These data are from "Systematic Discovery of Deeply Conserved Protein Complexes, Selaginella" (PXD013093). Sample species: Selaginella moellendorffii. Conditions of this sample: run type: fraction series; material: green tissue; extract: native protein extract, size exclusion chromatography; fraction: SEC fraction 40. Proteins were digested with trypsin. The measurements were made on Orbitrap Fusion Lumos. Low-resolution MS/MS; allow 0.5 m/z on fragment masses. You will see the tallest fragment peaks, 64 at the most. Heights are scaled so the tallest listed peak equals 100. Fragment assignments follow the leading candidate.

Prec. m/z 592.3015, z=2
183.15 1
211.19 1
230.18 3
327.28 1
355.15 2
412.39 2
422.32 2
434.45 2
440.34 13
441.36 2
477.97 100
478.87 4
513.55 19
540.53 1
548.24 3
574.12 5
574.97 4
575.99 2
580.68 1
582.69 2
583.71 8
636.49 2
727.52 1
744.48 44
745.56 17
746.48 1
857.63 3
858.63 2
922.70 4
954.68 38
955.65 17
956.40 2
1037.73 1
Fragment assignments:
548.24	y(5)
744.48	y(7)
857.63	y(8)
954.68	y(9)
477.97	y(9)^2+
513.55	y(10)^2+
230.18	b(3)
440.34	b(5)
636.49	b(7)
922.70	b(10)
412.39	a(5)
441.36	b(5) M+1
745.56	y(7) M+1
858.63	y(8) M+1
955.65	y(9) M+1
Candidate peptides:
  TGAPLPVNGDDK	very high
PTMs: none | Molecular formula: C50H82N14O19 | Monoisotopic mass: 1182.5881 Da | Precursor error: +0.3 ppm | Bond coverage: 6 of 11 | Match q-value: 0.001